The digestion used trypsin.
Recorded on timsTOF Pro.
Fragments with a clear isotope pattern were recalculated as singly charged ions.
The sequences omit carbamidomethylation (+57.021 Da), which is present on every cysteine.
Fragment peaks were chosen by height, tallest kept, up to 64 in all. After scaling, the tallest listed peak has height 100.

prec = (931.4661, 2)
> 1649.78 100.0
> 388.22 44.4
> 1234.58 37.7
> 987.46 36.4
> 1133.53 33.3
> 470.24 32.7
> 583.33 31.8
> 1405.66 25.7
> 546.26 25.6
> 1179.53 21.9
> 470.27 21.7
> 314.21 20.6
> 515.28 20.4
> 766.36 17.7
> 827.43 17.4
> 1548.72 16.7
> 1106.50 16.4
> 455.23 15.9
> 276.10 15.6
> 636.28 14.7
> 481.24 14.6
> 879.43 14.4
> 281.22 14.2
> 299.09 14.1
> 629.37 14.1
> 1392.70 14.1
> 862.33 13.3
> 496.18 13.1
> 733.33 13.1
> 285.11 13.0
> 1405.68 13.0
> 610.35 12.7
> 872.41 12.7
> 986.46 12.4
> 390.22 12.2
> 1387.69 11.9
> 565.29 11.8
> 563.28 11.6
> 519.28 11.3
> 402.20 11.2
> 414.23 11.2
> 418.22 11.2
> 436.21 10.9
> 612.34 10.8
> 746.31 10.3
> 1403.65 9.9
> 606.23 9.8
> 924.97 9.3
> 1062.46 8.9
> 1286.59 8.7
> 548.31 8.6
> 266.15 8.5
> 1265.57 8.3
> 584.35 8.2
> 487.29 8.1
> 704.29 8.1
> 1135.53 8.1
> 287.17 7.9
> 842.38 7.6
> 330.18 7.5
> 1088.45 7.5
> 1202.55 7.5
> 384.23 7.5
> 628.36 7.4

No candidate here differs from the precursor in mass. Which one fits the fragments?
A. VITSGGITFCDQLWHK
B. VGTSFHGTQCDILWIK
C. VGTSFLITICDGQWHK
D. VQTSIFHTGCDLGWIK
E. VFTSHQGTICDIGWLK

A, that is, VITSGGITFCDQLWHK. For the b and y ions, the match counts are 11 for A, 0 for B, 2 for C, 0 for D and 0 for E.

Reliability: 99%
Annotation: 1649.78: y14+; 1234.58: y9+; 1133.53: y8+; 470.24: y3+; 583.33: y4+; 314.21: b3+; 515.28: b6+; 766.36: y13-NH3++; 1548.72: y13+; 1392.70: b13+; 610.35: b7-H2O+; 986.46: y7+; 565.29: internal QLWH; 487.29: a6+; 628.36: b7+